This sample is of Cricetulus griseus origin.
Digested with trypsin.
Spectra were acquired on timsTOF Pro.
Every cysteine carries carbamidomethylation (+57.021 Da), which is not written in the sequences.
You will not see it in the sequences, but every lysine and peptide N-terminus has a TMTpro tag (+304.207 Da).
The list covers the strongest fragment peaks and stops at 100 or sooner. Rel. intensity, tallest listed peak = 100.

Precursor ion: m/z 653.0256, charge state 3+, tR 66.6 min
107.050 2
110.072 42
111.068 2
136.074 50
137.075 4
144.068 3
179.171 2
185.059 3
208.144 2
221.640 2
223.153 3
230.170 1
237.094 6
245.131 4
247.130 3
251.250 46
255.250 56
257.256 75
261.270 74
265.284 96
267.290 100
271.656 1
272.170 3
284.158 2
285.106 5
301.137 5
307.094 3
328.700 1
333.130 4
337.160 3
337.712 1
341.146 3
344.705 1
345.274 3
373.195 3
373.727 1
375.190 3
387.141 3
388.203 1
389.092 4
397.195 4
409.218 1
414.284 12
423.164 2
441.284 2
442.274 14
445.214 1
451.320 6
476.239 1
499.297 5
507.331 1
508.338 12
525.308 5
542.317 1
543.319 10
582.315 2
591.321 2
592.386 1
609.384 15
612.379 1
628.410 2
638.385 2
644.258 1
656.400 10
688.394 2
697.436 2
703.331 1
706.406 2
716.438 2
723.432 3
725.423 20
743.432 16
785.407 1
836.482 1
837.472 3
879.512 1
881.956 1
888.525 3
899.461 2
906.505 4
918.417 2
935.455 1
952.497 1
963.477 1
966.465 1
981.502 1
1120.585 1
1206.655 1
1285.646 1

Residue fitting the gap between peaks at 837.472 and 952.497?
The peaks are 115.025 apart, matching aspartate (D) with residue mass 115.027.

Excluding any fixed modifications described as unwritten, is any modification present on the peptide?
No, none to report.

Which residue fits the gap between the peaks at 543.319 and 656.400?
The distance between the peaks is 113.081, which fits the residue mass of leucine or isoleucine (L/I), 113.084.

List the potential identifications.
HTLSYVDNNTGK [confident]

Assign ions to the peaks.
136.074 = imm Y, 110.072 = imm H, 725.423 = b4-H2O, 743.432 = b4, 609.384 = y3, 442.274 = b1, 508.338 = y2, 414.284 = a1, 656.400 = b3, 543.319 = b2, 451.320 = y1, 525.308 = b2-H2O, 906.505 = b5, 837.472 = y5, 723.432 = y4, 221.640 = b1(2+), 706.406 = y4-NH3, 628.410 = a3, 638.385 = b3-H2O, 328.700 = b3(2+), 1120.585 = b7, 952.497 = y6

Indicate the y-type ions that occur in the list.
y1, y2, y3, y4, y5 and y6.

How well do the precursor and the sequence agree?
m/z (calc) = 653.0260; error = -0.6 ppm.

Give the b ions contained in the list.
b1, b2, b3, b4, b5 and b7.

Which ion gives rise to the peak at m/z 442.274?
The ion at m/z 442.274 is b1, corresponding to the first residue (H), charge 1+.